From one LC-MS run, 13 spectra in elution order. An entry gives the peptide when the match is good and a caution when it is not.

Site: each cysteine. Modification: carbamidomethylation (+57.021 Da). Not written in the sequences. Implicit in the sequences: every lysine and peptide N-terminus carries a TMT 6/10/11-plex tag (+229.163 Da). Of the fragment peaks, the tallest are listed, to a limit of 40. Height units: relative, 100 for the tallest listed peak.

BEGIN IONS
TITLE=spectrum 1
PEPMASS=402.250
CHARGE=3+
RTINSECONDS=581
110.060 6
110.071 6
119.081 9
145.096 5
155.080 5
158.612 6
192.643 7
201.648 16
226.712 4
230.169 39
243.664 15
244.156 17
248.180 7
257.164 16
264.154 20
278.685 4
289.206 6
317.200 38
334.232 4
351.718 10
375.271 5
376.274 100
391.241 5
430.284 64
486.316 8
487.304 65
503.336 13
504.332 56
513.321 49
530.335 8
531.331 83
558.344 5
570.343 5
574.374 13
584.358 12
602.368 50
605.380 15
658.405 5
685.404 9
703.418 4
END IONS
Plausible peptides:
1) VTGGAPNK as its M+3 isotope (prob. 99%)
Modified residues: only the fixed ones; Cleavages seen: 4 of 7
Marked peaks:
- 230.169: cleaved tag
- 376.274: y1
- 430.284: b2
- 487.304: b3
- 570.343: y3-17
- 658.405: y4

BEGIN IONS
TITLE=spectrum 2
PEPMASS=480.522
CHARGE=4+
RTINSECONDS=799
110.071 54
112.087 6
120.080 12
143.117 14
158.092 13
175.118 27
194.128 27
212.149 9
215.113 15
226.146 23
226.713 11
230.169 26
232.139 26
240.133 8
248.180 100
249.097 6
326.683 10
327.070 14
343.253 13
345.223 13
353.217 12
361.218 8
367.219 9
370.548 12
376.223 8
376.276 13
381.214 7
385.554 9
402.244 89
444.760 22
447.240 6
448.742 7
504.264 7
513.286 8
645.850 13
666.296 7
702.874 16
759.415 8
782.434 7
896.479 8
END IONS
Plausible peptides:
1) EGVIQHST[-18.0106]INNLGIGR (prob. 15%)
2) E[-18.0106]GVIQHSTINNLGIGR (prob. 10%)
3) EGVIQHS[-18.0106]TINNLGIGR (prob. 10%)
4) another sequence or form (prob. 65%)
Localization is not certain.
Marked peaks for the first candidate:
- 110.071: H immonium
- 112.087: R-17 immonium
- 158.092: y1-17
- 175.118: y1
- 215.113: y2-17
- 230.169: cleaved tag
- 232.139: y2
- 345.223: y3
- 402.244: y4
- 645.850: b10(2+)
- 702.874: b11(2+)
- 759.415: b12(2+)

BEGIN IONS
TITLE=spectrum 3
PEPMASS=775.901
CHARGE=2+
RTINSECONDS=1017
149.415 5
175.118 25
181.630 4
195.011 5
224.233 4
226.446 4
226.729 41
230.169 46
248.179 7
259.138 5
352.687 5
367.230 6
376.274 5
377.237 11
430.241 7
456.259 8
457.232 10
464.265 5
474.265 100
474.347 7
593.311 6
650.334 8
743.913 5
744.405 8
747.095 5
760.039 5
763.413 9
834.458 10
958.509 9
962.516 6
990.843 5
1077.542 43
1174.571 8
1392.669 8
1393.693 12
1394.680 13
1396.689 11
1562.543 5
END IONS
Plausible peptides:
1) FSQ[+0.9840]GLAQDPTTR (prob. 99%)
Modified residues: deamidation on Q3; Cleavages seen: 10 of 11
Marked peaks:
- 175.118: y1
- 230.169: cleaved tag
- 259.138: y2-17
- 377.237: b1
- 456.259: y4-18
- 457.232: y4-17
- 464.265: b2
- 474.265: y4
- 593.311: b3
- 650.334: b4
- 763.413: b5
- 834.458: b6
- 958.509: y9
- 962.516: b7
- 1077.542: b8
- 1174.571: b9

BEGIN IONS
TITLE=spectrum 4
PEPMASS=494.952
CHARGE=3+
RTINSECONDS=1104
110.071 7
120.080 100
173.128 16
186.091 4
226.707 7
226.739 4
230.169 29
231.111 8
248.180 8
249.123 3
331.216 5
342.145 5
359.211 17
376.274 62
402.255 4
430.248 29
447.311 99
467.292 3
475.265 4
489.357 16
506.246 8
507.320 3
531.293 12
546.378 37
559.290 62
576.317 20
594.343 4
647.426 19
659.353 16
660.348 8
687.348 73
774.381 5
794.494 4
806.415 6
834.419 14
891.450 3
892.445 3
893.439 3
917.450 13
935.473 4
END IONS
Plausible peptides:
1) EAEQFTVAK as its M+2 isotope (prob. 99%)
Modified residues: only the fixed ones; Cleavages seen: 8 of 8
Marked peaks:
- 120.080: F immonium
- 230.169: cleaved tag
- 231.111: int FT-18
- 249.123: int FT
- 331.216: a1
- 359.211: b1
- 376.274: y1
- 402.255: a2
- 430.248: b2
- 447.311: y2
- 531.293: a3
- 546.378: y3
- 559.290: b3
- 647.426: y4
- 659.353: a4
- 660.348: a4 isotope
- 687.348: b4
- 794.494: y5
- 806.415: a5
- 834.419: b5
- 917.450: b6-18

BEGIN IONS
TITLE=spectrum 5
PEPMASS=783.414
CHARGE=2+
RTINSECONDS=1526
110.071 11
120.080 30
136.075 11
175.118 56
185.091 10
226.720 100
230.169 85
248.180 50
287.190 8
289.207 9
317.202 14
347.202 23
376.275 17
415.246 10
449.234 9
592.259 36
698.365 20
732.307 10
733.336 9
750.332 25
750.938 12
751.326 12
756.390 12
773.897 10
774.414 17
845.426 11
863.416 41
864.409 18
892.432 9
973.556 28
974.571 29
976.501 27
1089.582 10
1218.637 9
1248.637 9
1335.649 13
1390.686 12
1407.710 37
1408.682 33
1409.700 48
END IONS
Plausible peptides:
1) SCDASLLLETAR as its M+1 isotope (prob. 99%)
Modified residues: only the fixed ones; Cleavages seen: 8 of 11
Marked peaks:
- 175.118: y1
- 230.169: cleaved tag
- 289.207: a1
- 317.202: b1
- 347.202: y3
- 449.234: a2
- 592.259: b3
- 732.307: b5-18
- 750.332: b5
- 751.326: b5 isotope
- 773.897: precursor-18(2+)
- 774.414: precursor-17(2+)
- 863.416: b6
- 864.409: b6 isotope
- 973.556: y9
- 974.571: y9 isotope
- 976.501: b7
- 1089.582: b8
- 1218.637: b9
- 1248.637: y11
- 1390.686: b11

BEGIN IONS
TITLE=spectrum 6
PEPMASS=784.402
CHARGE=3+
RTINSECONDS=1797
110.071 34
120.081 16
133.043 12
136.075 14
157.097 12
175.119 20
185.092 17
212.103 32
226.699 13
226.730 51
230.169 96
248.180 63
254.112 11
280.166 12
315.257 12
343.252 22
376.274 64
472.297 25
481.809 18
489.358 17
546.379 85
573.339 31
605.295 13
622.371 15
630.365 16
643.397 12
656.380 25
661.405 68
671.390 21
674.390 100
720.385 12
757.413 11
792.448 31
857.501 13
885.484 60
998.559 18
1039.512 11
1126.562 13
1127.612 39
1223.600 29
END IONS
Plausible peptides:
1) IETTPNLEPSSCMN[+0.9840]GLK as its M+1 isotope (prob. 90%)
Modified residues: deamidation on N14; Cleavages seen: 13 of 16
Marked peaks:
- 133.043: C(cam) immonium
- 157.097: int PS-28
- 185.092: int PS
- 212.103: int PN
- 230.169: cleaved tag
- 315.257: a1
- 343.252: b1
- 376.274: y1
- 472.297: b2
- 489.358: y2
- 546.379: y3
- 573.339: b3
- 643.397: y4-18
- 656.380: b4-18
- 661.405: y4
- 674.390: b4
- 792.448: y5
- 857.501: a6
- 885.484: b6
- 998.559: b7
- 1039.512: y7
- 1127.612: b8
- 1223.600: y9

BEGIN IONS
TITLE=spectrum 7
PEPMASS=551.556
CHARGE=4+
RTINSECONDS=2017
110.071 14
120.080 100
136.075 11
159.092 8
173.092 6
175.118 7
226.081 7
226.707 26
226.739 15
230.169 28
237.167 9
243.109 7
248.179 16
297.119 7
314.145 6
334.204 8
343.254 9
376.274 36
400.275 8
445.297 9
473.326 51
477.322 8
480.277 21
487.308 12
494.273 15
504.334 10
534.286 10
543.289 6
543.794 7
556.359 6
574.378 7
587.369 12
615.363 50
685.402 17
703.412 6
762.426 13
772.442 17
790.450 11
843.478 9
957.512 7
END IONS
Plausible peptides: no confident match

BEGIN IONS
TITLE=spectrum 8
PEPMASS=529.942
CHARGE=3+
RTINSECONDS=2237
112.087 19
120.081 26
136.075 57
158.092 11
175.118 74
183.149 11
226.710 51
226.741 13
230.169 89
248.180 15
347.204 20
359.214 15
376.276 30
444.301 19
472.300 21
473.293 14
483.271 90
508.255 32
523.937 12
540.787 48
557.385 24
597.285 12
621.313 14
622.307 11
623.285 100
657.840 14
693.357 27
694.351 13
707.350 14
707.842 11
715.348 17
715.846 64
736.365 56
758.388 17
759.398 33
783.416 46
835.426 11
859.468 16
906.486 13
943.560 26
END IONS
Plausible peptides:
1) YDDLVAAIETAR + a sodium ion in place of a proton (+21.982 Da) (site open) (prob. 90%)
Marked peaks:
- 112.087: R-17 immonium
- 136.075: Y immonium
- 158.092: y1-17
- 175.118: y1
- 230.169: cleaved tag
- 347.204: y3
- 483.271: y9(2+)
- 508.255: b2
- 523.937: precursor-18(3+)
- 540.787: y10(2+)
- 623.285: b3
- 736.365: b4
- 835.426: b5
- 906.486: b6

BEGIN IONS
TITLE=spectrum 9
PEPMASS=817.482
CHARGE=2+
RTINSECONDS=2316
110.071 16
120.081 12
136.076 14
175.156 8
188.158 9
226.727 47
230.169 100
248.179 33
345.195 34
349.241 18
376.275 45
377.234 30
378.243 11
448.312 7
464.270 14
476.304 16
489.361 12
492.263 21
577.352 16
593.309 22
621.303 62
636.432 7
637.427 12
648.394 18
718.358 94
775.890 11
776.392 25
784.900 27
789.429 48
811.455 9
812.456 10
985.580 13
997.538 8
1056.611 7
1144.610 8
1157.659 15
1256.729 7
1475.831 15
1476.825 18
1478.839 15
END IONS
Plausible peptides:
1) FVTAYGQ[+0.9840]FLK as its M+1 isotope (prob. 85%)
2) FVTAYGQFLK as its M+2 isotope (prob. 5%)
Deamidation and a 13C precursor both add about 1 Da.
Modified residues: deamidation on Q7; Cleavages seen: 8 of 9
Marked peaks for the first candidate:
- 120.081: F immonium
- 136.076: Y immonium
- 230.169: cleaved tag
- 349.241: a1
- 376.275: y1
- 377.234: b1
- 378.243: b1 isotope
- 448.312: a2
- 476.304: b2
- 489.361: y2
- 577.352: b3
- 636.432: y3
- 637.427: y3 isotope
- 648.394: b4
- 811.455: b5
- 812.456: b5 isotope
- 985.580: y6
- 997.538: b7
- 1056.611: y7
- 1144.610: b8
- 1157.659: y8
- 1256.729: y9

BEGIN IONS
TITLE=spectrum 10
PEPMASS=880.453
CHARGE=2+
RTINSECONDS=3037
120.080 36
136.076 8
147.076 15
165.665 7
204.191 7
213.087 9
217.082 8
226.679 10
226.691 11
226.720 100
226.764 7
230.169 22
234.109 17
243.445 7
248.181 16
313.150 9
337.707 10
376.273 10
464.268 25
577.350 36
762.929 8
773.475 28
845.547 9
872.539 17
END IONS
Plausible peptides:
1) AYLPVVESFGFSSQ (prob. 90%)
Modified residues: only the fixed ones; Cleavages seen: 6 of 13
Marked peaks:
- 120.080: F immonium
- 136.076: Y immonium
- 147.076: y1
- 217.082: y2-17
- 230.169: cleaved tag
- 234.109: y2
- 464.268: b2
- 577.350: b3
- 773.475: b5
- 872.539: b6

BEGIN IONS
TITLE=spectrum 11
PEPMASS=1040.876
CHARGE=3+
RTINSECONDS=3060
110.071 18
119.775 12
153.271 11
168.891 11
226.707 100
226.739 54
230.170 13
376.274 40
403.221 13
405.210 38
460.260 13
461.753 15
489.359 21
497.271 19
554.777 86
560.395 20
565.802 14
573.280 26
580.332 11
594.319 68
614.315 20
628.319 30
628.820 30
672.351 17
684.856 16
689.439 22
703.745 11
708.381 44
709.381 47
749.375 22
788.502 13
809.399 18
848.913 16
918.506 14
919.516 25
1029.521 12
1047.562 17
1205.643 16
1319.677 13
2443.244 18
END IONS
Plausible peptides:
1) NNDVHLADFIESEFLTEQVEAIK as its M+1 isotope (prob. 95%)
Modified residues: only the fixed ones; Cleavages seen: 14 of 22
Marked peaks:
- 110.071: H immonium
- 230.170: cleaved tag
- 376.274: y1
- 405.210: b5(2+)
- 461.753: b6(2+)
- 489.359: y2
- 497.271: b7(2+)
- 554.777: b8(2+)
- 560.395: y3
- 573.280: b3
- 628.319: b9(2+)
- 628.820: b9(2+) isotope
- 672.351: b4
- 684.856: b10(2+)
- 689.439: y4
- 749.375: b11(2+)
- 788.502: y5
- 809.399: b5
- 848.913: b13-17(2+)
- 1029.521: b16-17(2+)

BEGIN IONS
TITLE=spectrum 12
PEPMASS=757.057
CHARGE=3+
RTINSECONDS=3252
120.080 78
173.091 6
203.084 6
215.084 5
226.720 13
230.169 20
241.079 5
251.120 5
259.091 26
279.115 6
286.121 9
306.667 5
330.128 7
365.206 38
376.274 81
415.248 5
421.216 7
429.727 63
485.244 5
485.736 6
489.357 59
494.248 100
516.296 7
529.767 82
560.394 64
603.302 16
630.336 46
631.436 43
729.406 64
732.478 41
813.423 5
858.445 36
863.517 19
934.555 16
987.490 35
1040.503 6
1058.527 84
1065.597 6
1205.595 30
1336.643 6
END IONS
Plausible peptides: no peptide assigned

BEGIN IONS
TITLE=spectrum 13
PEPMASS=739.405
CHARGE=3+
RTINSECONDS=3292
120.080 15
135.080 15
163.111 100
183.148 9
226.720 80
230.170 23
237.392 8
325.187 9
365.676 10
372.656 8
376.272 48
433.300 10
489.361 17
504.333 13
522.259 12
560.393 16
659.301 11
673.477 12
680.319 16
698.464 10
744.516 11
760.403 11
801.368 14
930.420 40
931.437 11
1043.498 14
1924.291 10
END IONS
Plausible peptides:
1) CGPDAAEIMQGIAIALK (prob. 99%)
Modified residues: only the fixed ones; Cleavages seen: 9 of 16
Marked peaks:
- 230.170: cleaved tag
- 376.272: y1
- 489.361: y2
- 560.393: y3
- 659.301: b4
- 673.477: y4
- 744.516: y5
- 801.368: b6
- 930.420: b7
- 931.437: b7 isotope
- 1043.498: b8

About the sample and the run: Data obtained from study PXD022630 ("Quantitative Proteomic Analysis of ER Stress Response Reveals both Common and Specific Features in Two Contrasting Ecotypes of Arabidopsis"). This sample is of Arabidopsis thaliana origin. The sample: material: whole seedlings. The proteins were cleaved with trypsin. Fragmentation: HCD; instrument: Q Exactive.